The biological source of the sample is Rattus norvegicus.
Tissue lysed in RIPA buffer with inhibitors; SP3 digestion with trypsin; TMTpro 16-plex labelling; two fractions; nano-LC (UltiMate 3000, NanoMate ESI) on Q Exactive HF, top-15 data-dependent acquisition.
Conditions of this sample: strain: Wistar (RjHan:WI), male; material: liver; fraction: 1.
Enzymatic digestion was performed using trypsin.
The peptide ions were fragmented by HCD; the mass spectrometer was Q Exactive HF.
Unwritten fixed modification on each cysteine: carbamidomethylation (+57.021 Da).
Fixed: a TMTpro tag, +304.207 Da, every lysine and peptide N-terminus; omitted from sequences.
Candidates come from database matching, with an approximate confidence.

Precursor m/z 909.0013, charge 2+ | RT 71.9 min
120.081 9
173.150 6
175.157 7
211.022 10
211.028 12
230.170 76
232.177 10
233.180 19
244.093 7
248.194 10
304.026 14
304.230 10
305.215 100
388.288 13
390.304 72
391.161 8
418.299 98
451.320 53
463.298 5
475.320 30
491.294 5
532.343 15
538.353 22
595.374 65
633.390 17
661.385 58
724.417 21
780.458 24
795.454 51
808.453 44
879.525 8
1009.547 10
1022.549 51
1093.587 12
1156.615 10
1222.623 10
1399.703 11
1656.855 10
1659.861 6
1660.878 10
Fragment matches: y1 (451.32) | y2 (538.35) | y3 (595.37) | y4 (724.42) | y5 (795.45) | y7 (1009.55) | y8 (1156.62) | y11 (1399.70) | b1 (418.30) | b2 (475.32) | b3 (532.34) | b4 (661.39) | b5 (808.45) | b7 (1022.55) | b8 (1093.59) | b9 (1222.62) | a1 (390.30) | a4 (633.39) | a5 (780.46) | internal GGE (244.09) | internal GGEF (391.16) | immonium F (120.08) | intact tag (305.22)
Match: IGGEFVDAEGSK - near certain, 99%
Modifications: only the fixed ones | Formula: C68[13C]14H131N15[15N]4O26 | Calculated mass: 1815.9864 Da | Error: +0.9 ppm | Intensity explained: 78% | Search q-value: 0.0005 | From protein: Cytosolic 10-formyltetrahydrofolate dehydrogenase (Aldh1l1, P28037) | Peptide ends: one end was not made by the enzyme | Order taken from the database: V6-D7